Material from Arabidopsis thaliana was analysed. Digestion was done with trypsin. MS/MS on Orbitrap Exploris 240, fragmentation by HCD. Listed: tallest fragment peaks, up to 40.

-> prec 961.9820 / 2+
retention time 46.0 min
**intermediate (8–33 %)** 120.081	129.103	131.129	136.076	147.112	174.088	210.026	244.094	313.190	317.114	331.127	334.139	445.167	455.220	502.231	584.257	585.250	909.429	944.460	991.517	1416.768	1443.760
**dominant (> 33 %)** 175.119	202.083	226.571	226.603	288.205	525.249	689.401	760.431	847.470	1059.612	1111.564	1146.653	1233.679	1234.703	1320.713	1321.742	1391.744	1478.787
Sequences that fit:
  NSDQSASSSVLSASNSLLR (0.99)
Molecular formula: C76H131N25O33
Mass error: +8.0 ppm
Explained intensity: 56%
Bond coverage: 13 of 18
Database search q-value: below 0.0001
Protein match: AT3g23700/MYM9_3 (SRRP1, Q9LK47)
Measured neutral mass: 1921.949 Da
Order not shown by the fragments: N1-S2, V10-L11, S14-L17
Peak assignments: y(1) at 175.12 | y(2) at 288.21 | y(6) at 689.40 | y(7) at 760.43 | y(8) at 847.47 | y(10) at 1059.61 | y(11) at 1146.65 | y(12) at 1233.68 | y(13) at 1320.71 | y(14) at 1391.74 | y(15) at 1478.79 | b(2) at 202.08 | b(3) at 317.11 | b(4) at 445.17 | a(2) at 174.09 | DQ internal at 244.09 | SDQ internal at 331.13